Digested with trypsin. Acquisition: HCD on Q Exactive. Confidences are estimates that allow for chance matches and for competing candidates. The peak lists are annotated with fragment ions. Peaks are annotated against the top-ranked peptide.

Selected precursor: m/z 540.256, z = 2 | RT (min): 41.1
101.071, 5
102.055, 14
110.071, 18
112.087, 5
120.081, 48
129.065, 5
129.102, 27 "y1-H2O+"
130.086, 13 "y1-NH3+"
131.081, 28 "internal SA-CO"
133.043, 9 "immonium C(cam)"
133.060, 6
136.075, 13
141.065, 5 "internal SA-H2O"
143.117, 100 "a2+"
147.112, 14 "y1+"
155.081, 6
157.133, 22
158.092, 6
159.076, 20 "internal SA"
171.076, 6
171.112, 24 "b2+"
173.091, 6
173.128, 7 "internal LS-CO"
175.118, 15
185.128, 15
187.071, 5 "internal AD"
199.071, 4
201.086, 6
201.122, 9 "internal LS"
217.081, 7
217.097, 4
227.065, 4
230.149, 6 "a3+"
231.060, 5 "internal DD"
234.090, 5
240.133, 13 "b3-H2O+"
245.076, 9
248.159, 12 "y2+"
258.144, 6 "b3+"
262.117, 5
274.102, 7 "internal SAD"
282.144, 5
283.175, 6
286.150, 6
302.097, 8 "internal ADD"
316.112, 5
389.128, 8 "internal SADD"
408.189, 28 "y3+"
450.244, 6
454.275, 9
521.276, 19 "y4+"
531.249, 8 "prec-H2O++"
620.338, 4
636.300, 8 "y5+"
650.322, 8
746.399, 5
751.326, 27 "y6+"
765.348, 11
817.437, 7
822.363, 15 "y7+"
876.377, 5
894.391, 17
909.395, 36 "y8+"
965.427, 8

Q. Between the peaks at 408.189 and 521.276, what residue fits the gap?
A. gap=113.087; residue=leucine or isoleucine (L/I); residue mass=113.084

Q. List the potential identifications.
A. GLSADDIC[Carbamidomethyl]TK
P(correct): 0.99

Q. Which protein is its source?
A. AP complex subunit beta (bma-apb-1, A0A0H5RZJ7), residues 916 to 925.

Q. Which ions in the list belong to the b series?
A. b2 and b3.

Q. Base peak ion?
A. That's a2+ at m/z 143.117, in other words the first 2 residues (GL), charge 1+, minus CO.

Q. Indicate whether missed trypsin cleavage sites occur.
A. Count: 0.